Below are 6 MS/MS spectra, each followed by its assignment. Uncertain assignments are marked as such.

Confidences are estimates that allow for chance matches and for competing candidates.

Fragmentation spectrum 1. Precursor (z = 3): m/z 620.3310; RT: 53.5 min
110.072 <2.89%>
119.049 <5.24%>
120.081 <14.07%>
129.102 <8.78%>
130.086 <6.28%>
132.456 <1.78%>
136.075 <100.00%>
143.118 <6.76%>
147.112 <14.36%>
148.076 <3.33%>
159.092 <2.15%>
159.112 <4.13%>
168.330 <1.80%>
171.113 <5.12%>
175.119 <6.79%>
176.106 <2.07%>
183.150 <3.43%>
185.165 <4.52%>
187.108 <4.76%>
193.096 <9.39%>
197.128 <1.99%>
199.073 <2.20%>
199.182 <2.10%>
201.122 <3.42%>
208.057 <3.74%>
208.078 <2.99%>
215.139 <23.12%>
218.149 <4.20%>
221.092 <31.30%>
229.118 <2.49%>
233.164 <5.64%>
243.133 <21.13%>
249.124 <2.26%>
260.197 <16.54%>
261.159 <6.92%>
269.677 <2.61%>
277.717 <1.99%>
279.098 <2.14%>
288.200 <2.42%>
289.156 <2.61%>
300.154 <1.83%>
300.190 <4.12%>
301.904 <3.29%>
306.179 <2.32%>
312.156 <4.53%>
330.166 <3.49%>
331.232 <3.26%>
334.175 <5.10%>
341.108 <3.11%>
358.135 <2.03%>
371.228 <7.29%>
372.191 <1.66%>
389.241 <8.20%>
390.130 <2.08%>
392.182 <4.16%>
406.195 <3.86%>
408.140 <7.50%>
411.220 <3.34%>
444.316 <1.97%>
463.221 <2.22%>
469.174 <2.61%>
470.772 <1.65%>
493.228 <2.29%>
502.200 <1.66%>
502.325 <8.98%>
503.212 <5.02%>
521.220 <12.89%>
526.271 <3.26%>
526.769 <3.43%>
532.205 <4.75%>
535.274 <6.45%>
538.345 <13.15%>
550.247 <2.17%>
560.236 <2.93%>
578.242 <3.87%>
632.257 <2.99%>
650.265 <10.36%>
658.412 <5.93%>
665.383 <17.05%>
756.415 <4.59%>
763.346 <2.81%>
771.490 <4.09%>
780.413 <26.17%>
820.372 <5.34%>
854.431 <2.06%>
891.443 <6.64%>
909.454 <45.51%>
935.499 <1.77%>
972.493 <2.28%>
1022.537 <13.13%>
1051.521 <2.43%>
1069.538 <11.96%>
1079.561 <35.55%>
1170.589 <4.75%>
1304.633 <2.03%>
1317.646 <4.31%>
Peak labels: 175.119 [y1] | 288.200 [y2] | 538.345 [y4] | 269.677 [y4++] | 756.415 [y5] | 972.493 [y7] | 1069.538 [y8] | 535.274 [y8++] | 1170.589 [y9] | 1317.646 [y10] | 243.133 [b2] | 330.166 [b3] | 526.271 [y8-H2O++] | 312.156 [b3-H2O] | 411.220 [b4-H2O] | 215.139 [a2] | 300.154 [internal TPT] | 300.190 [internal SVI] | 532.205 [internal PTDW[+31.9898]] | 110.072 [imm H] | 120.081 [imm F] | 159.092 [imm W] | 526.769 [y8-H2O++ isotope]
Proposed peptides:
1. LESVIFTPTDW[+31.9898]HLLR	90%

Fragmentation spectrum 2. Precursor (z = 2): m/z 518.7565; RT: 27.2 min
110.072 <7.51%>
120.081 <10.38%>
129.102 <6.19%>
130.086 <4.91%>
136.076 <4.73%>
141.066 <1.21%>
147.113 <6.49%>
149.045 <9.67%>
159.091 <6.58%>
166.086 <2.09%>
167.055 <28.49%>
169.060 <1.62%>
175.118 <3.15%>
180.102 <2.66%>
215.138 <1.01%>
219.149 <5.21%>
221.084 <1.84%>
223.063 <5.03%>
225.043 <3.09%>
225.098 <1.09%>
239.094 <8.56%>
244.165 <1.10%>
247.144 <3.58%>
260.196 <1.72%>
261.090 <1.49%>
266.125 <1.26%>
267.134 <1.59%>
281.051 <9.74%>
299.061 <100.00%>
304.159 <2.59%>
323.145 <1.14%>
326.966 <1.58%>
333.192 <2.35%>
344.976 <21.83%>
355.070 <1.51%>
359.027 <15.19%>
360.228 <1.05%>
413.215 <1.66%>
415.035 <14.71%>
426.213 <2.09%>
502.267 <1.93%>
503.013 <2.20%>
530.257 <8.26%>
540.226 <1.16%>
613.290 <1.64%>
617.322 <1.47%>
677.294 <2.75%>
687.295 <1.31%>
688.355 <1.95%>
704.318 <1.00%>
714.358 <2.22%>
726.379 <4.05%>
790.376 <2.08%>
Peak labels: 147.113 [y1] | 333.192 [y2] | 714.358 [y5] | 426.213 [y6++] | 323.145 [b3] | 704.318 [b6] | 129.102 [y1-H2O] | 130.086 [y1-NH3] | 169.060 [b2-NH3] | 540.226 [b5-NH3] | 687.295 [b6-NH3] | 110.072 [imm H] | 120.081 [imm F] | 159.091 [imm W]
Proposed peptides:
1. ANHSFFWK	60%

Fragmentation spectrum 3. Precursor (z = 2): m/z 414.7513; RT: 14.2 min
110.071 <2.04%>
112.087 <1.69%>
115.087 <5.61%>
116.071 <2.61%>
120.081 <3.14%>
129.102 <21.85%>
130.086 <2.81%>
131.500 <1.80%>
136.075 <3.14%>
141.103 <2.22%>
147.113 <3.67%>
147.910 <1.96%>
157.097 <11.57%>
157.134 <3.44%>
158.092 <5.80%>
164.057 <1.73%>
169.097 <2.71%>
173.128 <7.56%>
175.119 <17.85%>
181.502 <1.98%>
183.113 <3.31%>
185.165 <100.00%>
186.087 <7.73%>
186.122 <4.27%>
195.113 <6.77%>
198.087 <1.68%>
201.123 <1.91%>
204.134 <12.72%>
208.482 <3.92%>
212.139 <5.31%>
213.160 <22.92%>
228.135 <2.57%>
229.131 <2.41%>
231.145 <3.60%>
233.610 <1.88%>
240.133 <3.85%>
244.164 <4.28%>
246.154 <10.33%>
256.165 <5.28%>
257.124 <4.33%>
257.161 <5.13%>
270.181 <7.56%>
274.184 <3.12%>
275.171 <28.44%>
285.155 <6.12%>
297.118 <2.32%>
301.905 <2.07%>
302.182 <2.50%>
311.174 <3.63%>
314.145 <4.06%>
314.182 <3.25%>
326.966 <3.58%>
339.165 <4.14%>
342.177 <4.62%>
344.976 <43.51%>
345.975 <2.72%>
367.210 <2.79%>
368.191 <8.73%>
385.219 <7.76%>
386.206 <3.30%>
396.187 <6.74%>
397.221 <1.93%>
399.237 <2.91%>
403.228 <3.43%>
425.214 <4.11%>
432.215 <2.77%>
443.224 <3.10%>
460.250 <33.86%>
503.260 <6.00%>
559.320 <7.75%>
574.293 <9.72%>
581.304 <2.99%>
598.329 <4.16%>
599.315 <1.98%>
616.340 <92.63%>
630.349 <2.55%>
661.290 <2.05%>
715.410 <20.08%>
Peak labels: 147.113 [y1] | 204.134 [y2] | 275.171 [y3] | 403.228 [y4] | 460.250 [y5] | 559.320 [y6] | 616.340 [y7] | 715.410 [y8] | 213.160 [b2] | 270.181 [b3] | 129.102 [y1-H2O] | 130.086 [y1-NH3] | 186.122 [y2-H2O] | 257.161 [y3-H2O] | 385.219 [y4-H2O] | 386.206 [y4-NH3] | 443.224 [y5-NH3] | 599.315 [y7-NH3] | 185.165 [a2] | 157.097 [internal VG] | 158.092 [internal GQ-CO] | 186.087 [internal GQ] | 256.165 [internal VGV] | 257.124 [internal GQA] | 285.155 [internal VGQ] | 314.145 [internal GQAG] | 342.177 [internal GVGQ]
Proposed peptides:
1. IVGVGQAGK	99%

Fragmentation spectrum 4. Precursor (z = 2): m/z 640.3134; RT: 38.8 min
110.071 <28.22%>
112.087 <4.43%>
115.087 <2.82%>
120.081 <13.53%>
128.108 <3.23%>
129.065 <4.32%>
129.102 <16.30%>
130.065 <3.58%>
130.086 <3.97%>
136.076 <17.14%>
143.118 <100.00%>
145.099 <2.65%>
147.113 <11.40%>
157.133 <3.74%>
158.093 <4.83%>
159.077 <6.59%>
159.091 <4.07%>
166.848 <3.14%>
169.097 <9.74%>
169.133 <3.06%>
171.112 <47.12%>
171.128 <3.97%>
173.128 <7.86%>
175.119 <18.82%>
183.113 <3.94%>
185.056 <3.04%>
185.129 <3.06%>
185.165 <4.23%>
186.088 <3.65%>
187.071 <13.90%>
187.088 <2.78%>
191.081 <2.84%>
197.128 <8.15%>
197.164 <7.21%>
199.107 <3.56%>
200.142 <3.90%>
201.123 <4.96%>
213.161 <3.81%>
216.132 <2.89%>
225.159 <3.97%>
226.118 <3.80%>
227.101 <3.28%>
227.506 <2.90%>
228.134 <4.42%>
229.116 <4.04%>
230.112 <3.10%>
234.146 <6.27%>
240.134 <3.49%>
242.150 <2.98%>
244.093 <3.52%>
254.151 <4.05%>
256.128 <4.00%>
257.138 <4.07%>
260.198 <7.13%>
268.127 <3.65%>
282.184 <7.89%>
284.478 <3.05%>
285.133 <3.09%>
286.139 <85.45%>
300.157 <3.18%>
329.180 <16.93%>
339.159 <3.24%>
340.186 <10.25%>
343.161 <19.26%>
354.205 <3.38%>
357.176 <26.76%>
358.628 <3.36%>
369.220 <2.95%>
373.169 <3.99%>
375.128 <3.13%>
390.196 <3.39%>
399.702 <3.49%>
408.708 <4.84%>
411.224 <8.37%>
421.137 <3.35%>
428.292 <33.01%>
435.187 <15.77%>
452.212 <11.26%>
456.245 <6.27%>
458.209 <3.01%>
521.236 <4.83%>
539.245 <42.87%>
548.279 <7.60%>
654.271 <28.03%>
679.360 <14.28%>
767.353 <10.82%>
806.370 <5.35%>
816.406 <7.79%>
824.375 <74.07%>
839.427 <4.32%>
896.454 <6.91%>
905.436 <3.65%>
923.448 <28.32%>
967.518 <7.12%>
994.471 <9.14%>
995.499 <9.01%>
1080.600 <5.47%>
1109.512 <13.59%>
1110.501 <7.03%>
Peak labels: 147.113 [y1] | 234.146 [y2] | 452.212 [y3] | 539.245 [y4] | 654.271 [y5] | 767.353 [y6] | 824.375 [y7] | 923.448 [y8] | 1109.512 [y10] | 171.112 [b2] | 286.139 [b3] | 357.176 [b4] | 456.245 [b5] | 129.102 [y1-H2O] | 130.086 [y1-NH3] | 216.132 [y2-H2O] | 435.187 [y3-NH3] | 521.236 [y4-H2O] | 806.370 [y7-H2O] | 905.436 [y8-H2O] | 268.127 [b3-H2O] | 143.118 [a2] | 329.180 [a4] | 159.077 [internal DA-CO] | 187.071 [internal DA] | 201.123 [internal ID-CO] | 228.134 [internal AVG] | 229.116 [internal ID] | 300.157 [internal IDA] | 343.161 [internal DAVG] | 373.169 [internal GLDS] | 421.137 [internal DSW[+31.9898]] | 159.091 [imm W]
Proposed peptides:
1. GIDAVGLDSW[+31.9898]SK	90%

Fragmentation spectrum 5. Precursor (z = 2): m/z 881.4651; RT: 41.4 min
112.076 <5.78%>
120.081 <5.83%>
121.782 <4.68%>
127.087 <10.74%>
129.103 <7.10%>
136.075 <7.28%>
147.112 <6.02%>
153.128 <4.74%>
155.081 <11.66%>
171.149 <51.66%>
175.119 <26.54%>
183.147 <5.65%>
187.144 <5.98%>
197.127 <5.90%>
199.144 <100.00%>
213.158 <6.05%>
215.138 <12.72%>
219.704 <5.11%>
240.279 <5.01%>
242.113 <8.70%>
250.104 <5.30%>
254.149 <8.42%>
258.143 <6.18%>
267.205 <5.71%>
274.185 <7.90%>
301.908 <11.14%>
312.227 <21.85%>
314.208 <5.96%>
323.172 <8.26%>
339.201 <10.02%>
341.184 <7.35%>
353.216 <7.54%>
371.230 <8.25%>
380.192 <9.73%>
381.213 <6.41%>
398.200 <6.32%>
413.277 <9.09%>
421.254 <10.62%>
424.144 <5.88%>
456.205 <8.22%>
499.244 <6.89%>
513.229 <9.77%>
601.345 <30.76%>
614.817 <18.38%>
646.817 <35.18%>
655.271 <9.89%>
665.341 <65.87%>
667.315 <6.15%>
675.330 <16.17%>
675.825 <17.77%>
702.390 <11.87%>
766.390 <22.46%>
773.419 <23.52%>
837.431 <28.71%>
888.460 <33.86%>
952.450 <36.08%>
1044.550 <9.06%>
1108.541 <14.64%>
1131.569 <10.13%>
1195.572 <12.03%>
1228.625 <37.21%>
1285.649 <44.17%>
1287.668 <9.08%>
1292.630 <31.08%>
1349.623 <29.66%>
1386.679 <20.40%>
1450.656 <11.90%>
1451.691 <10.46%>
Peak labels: 175.119 [y1] | 274.185 [y2] | 421.254 [y3] | 665.341 [y5] | 766.390 [y6] | 837.431 [y7] | 952.450 [y8] | 1108.541 [y9] | 1195.572 [y10] | 1292.630 [y11] | 646.817 [y11++] | 675.330 [y12++] | 199.144 [b2] | 312.227 [b3] | 413.277 [b4] | 601.345 [y5-CH4SO] | 702.390 [y6-CH4SO] | 888.460 [y8-CH4SO] | 1044.550 [y9-CH4SO] | 1131.569 [y10-CH4SO] | 1228.625 [y11-CH4SO] | 614.817 [y11-CH4SO++] | 1285.649 [y12-CH4SO] | 171.149 [a2] | 127.087 [internal GP-CO] | 155.081 [internal GP] | 187.144 [internal LT-CO] | 197.127 [internal LT-H2O] | 213.158 [internal VL] | 215.138 [internal LT] | 242.113 [internal GPS] | 314.208 [internal VLT] | 323.172 [internal PSK[+27.9949]-H2O] | 341.184 [internal PSK[+27.9949]] | 371.230 [internal VLTG] | 398.200 [internal GPSK[+27.9949]] | 456.205 [internal PSK[+27.9949]D] | 120.081 [imm F]
Proposed peptides:
1. VVLTGPSK[+27.9949]DATPM[+15.9949]FVR	85%

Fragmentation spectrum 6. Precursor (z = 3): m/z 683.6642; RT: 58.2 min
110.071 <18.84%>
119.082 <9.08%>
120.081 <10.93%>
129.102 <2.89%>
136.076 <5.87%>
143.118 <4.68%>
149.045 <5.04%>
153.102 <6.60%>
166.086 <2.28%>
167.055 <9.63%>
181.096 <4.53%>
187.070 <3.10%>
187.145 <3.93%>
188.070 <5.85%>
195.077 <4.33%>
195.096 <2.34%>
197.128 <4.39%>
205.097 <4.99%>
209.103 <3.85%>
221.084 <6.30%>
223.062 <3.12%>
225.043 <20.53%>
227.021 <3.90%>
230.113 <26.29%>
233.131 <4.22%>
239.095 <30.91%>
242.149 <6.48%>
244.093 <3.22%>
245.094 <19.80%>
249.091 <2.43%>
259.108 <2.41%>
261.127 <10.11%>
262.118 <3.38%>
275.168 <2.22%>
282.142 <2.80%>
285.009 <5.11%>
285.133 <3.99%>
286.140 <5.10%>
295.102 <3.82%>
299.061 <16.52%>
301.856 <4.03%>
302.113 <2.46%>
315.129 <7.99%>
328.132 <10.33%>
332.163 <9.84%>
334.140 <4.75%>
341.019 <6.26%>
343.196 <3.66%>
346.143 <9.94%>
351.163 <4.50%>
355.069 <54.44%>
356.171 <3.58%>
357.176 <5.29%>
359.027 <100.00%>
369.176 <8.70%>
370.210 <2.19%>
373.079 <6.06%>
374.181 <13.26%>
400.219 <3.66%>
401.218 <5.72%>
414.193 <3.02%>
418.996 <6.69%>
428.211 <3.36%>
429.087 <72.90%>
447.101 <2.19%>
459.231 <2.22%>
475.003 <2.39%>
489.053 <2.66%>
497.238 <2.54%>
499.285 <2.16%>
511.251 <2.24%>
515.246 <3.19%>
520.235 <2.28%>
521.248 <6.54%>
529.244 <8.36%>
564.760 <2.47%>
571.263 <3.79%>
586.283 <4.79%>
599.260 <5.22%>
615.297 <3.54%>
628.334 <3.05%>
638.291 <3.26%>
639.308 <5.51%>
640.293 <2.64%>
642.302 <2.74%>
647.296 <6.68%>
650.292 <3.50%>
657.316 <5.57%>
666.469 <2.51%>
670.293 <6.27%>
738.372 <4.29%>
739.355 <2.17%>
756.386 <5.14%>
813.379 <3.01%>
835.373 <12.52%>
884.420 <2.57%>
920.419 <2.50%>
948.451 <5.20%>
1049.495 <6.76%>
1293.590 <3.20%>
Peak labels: 166.086 [y1] | 374.181 [y3] | 521.248 [y4] | 261.127 [y4++] | 650.292 [y5] | 835.373 [y7] | 948.451 [y8] | 1049.495 [y9] | 1293.590 [y11] | 647.296 [y11++] | 230.113 [b2] | 343.196 [b3] | 586.283 [b5] | 657.316 [b6] | 756.386 [b7] | 356.171 [y3-H2O] | 615.297 [y11-CH4SO++] | 638.291 [y11-H2O++] | 639.308 [b6-H2O] | 640.293 [b6-NH3] | 738.372 [b7-H2O] | 739.355 [b7-NH3] | 286.140 [internal DAV] | 315.129 [internal QDA] | 328.132 [internal PM[+15.9949]T-H2O] | 346.143 [internal PM[+15.9949]T] | 357.176 [internal LQD] | 370.210 [internal QLQ] | 400.219 [internal TLGQ] | 428.211 [internal LQDA] | 110.071 [imm H] | 120.081 [imm F]
Proposed peptides:
1. TQLQDAVPM[+15.9949]TLGQEFHAF	95%

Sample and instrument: Protease: trypsin. Spectra were recorded on Q Exactive using HCD fragmentation.